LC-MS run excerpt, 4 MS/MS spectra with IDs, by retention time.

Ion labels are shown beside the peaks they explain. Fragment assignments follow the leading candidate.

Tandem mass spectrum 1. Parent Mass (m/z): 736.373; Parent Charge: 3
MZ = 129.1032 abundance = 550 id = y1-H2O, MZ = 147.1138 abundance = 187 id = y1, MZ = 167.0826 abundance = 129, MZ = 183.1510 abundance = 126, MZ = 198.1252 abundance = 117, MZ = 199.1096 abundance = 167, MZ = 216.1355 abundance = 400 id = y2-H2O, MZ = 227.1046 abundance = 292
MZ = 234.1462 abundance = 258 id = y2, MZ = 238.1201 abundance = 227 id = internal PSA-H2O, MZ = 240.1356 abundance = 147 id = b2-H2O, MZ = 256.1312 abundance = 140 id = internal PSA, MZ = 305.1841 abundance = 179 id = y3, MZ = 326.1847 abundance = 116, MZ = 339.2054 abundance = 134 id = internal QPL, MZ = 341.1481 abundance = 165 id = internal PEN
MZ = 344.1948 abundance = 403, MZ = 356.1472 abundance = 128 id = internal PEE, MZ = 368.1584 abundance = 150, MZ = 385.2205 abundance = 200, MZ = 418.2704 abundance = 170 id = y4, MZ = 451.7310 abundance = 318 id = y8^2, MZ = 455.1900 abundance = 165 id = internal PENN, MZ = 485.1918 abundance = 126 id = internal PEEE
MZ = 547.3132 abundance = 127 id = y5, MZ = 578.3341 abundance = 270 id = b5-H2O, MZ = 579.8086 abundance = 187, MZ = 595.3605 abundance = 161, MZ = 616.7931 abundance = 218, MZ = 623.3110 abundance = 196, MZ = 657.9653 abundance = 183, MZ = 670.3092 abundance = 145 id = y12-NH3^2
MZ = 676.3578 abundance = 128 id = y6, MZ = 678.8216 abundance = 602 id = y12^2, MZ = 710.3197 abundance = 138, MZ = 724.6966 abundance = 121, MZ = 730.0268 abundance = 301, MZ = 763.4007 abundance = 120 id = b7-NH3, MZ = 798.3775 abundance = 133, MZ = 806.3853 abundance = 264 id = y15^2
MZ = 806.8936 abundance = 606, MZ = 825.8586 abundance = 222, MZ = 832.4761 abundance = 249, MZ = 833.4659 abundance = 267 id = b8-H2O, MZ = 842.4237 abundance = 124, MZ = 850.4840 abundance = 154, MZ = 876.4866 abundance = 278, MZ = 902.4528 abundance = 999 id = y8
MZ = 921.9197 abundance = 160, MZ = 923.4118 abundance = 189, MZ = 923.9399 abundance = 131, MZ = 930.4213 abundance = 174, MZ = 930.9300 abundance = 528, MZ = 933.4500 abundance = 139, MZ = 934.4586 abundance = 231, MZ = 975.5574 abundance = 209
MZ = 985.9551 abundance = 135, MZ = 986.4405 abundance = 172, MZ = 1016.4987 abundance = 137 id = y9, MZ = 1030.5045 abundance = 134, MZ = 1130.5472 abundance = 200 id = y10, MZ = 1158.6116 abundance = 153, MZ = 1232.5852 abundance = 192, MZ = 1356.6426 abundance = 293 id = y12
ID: [Acetyl]-SKQPLPSAPENNPEEELASK, 0.98

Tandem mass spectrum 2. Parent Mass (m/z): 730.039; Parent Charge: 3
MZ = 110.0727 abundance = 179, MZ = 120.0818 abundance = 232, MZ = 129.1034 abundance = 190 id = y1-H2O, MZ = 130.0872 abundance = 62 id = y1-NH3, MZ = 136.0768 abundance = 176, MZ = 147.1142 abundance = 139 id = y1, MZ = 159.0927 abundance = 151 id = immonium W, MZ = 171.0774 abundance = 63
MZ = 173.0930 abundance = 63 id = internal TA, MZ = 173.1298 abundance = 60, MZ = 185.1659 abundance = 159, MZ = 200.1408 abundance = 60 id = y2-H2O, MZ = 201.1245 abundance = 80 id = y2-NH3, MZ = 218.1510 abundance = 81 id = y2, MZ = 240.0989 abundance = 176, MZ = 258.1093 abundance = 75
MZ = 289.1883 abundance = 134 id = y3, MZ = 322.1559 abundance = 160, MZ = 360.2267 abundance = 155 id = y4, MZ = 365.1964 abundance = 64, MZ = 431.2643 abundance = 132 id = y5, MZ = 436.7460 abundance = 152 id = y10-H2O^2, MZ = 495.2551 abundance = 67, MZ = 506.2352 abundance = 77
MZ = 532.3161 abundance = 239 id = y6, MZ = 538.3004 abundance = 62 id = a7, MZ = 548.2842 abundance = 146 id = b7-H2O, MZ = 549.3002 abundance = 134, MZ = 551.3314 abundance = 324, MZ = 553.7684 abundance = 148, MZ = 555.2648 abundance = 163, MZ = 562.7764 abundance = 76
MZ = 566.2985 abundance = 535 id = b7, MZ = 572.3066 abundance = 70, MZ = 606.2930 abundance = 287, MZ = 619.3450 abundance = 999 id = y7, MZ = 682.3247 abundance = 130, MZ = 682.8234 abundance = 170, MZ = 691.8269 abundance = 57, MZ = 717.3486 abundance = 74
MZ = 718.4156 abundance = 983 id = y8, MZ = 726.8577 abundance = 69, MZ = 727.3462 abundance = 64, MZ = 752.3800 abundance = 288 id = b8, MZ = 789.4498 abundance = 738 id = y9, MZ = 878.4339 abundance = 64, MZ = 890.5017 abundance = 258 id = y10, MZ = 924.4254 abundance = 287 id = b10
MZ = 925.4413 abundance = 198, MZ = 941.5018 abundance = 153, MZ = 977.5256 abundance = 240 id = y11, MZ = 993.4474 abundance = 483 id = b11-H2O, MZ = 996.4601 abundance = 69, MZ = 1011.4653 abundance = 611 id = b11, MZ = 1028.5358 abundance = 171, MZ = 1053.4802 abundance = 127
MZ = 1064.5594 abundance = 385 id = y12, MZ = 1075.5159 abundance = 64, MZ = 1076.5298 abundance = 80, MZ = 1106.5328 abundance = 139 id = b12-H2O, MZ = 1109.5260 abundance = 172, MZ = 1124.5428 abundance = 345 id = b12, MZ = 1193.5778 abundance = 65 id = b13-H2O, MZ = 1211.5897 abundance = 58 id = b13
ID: APSGPGVWGDSISSTAVSTAAAAK, 0.95

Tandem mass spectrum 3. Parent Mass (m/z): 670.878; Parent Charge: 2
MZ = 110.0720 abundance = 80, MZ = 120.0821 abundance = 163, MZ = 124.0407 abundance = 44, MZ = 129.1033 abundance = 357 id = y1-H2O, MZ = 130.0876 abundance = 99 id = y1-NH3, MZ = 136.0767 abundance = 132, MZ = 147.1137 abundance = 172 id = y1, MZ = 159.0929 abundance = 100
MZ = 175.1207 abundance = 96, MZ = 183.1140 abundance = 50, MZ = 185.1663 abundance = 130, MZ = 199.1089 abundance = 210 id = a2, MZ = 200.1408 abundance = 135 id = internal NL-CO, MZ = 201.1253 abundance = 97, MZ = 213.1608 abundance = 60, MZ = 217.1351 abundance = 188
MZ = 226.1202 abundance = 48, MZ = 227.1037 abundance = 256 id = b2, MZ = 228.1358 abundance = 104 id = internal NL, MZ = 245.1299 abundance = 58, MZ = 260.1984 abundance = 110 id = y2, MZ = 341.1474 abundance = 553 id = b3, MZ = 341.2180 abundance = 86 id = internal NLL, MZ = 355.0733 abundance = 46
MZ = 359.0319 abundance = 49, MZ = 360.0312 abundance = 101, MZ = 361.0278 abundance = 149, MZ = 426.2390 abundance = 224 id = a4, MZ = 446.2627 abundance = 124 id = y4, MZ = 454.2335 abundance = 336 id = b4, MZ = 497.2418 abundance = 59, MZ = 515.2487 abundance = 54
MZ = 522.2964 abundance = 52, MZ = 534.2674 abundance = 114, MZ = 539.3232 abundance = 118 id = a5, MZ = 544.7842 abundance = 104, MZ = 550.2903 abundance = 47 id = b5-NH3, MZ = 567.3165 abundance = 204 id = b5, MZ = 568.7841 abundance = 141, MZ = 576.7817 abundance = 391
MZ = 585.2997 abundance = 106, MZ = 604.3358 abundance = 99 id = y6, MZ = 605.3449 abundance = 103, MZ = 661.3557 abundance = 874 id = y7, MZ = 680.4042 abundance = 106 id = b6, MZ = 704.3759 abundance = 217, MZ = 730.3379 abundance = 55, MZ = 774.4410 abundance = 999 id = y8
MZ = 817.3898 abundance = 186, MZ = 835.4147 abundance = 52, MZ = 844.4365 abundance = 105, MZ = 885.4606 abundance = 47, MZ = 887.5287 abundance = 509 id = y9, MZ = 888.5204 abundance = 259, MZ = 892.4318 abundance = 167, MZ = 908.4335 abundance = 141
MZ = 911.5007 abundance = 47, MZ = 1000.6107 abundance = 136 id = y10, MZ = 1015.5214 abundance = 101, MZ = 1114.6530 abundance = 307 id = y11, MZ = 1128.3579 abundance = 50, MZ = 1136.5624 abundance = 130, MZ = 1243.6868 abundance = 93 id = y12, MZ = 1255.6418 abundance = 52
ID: PENLLLGSAGELK, 0.99

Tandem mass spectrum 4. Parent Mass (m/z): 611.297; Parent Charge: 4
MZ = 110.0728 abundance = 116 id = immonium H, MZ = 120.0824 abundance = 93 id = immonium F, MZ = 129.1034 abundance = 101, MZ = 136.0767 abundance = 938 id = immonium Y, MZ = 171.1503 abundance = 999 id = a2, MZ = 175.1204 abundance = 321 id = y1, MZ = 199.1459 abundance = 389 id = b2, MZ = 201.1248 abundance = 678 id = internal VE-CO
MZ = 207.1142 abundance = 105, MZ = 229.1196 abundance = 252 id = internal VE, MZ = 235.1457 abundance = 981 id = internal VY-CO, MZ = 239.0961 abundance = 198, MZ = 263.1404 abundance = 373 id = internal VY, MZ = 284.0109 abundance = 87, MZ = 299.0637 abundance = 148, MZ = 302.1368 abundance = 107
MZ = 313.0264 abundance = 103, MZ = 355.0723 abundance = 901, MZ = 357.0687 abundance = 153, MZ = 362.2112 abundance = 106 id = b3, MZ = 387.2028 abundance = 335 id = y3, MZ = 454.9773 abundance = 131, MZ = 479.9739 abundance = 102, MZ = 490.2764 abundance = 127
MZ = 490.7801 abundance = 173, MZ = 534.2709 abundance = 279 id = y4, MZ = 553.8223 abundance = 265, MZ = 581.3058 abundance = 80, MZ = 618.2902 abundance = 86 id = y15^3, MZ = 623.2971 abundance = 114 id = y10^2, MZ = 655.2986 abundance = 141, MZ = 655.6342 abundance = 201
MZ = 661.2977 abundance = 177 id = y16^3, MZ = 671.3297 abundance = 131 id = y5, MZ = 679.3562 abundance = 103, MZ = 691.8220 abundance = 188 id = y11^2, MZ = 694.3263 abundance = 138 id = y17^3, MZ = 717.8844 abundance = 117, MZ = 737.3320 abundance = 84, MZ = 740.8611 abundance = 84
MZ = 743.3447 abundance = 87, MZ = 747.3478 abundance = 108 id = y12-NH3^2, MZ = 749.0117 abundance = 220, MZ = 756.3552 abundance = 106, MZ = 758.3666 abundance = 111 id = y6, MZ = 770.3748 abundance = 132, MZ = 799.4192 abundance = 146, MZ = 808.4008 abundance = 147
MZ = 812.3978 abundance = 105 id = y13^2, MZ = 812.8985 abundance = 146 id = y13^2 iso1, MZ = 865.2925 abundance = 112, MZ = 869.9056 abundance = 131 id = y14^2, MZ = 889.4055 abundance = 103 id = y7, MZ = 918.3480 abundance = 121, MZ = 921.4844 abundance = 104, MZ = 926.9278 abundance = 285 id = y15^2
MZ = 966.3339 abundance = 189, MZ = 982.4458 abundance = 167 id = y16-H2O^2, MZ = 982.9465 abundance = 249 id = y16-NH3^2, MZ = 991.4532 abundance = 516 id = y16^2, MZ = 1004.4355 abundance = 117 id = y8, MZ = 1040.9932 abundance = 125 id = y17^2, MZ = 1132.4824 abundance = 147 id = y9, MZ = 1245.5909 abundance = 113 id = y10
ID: VVYVENDIQHLQDMSHFPDR, 0.99

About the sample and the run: Biological source: Homo sapiens. Digested with trypsin. Fragmentation technique: HCD.